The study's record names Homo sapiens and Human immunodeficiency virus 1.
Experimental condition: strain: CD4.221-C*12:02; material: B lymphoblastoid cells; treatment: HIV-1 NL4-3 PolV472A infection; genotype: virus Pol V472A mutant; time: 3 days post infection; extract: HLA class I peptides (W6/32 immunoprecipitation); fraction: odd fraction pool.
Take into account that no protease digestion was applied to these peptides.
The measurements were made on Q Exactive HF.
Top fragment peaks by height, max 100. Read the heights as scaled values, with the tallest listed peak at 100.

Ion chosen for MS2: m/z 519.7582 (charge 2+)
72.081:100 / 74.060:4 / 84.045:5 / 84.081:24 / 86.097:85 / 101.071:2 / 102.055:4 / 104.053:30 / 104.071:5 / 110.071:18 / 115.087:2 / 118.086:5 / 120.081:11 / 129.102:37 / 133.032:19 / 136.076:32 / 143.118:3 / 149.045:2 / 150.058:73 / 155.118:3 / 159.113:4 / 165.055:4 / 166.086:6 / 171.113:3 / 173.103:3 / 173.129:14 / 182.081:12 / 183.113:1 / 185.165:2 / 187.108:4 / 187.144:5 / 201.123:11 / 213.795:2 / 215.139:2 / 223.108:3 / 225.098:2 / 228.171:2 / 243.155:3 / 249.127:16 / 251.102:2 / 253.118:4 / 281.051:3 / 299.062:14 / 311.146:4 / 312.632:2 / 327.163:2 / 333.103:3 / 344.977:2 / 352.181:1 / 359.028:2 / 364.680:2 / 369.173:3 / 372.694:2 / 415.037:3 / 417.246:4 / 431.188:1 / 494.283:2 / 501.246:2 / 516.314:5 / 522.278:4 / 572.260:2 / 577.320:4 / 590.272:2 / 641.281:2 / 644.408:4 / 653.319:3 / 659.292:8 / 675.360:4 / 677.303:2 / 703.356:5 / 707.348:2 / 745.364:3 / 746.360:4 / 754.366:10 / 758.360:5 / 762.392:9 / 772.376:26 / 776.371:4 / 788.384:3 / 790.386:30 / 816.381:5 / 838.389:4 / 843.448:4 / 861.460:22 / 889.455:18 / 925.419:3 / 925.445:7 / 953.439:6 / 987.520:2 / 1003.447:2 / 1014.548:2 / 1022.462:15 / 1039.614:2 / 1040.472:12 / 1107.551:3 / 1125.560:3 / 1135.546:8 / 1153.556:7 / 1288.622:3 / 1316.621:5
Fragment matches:
150.058 → y1 +M
249.127 → y2 +V
707.348 → y6
838.389 → y7 +M
925.419 → y8 +S
201.123 → b2 +LS
703.356 → b6
352.181 → b6++
790.386 → b7 +S
889.455 → b8 +V
183.113 → b2-H2O
772.376 → b7-H2O
173.129 → a2
675.360 → a6
762.392 → a7
861.460 → a8
159.113 → int SV-CO
187.108 → int SV
72.081 → Imm-V
74.060 → Imm-T
86.097 → Imm-L/I
104.053 → Imm-M
Interpretation: LSMRNTSVM [near certain]
Mods: none
Formula: C41H75N13O14S2
Monoisotopic mass: 1037.4998 Da
Explained intensity: 52%
Cleavages seen: 6 of 8
Observed mass: 1037.502 Da